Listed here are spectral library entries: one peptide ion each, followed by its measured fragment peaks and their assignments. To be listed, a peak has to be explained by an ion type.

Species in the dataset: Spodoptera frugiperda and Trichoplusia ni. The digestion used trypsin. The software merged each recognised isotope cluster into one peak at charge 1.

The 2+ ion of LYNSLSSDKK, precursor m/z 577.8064
129.103 6 y1-H2O
136.076 31 imm(Y)
147.113 3 y1
202.083 2 int. NS
249.160 54 a2
257.197 2 y2-H2O
275.208 15 y2
277.155 16 b2
278.114 4 int. YN
315.167 2 int. NSL
365.146 2 int. YNS
390.235 3 y3
391.198 4 b3
431.224 1 y8-NH3²⁺
460.222 3 b4-H2O
477.268 5 y4
478.231 3 b4
546.293 2 y5-H2O
564.299 22 y5
677.384 14 y6
764.417 30 y7
860.444 6 y8-H2O
861.432 15 y8-NH3
878.459 100 y8
1023.513 3 y9-H2O
1024.495 5 y9-NH3
1041.521 47 y9
1154.611 30 precursor
Match probability: 0.99

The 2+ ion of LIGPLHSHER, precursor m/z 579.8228
155.081 1 int. GP
175.119 3 y1
199.181 17 a2
227.176 4 b2
304.162 1 y2
333.158 6 y5²⁺
405.222 2 int. GPLH
441.219 3 y3
457.733 4 y8-H2O²⁺
528.254 13 y4
665.311 17 y5
778.394 5 y6
875.450 20 y7
915.446 2 y8-NH3
932.470 100 y8
1045.554 14 y9
Match probability: 0.99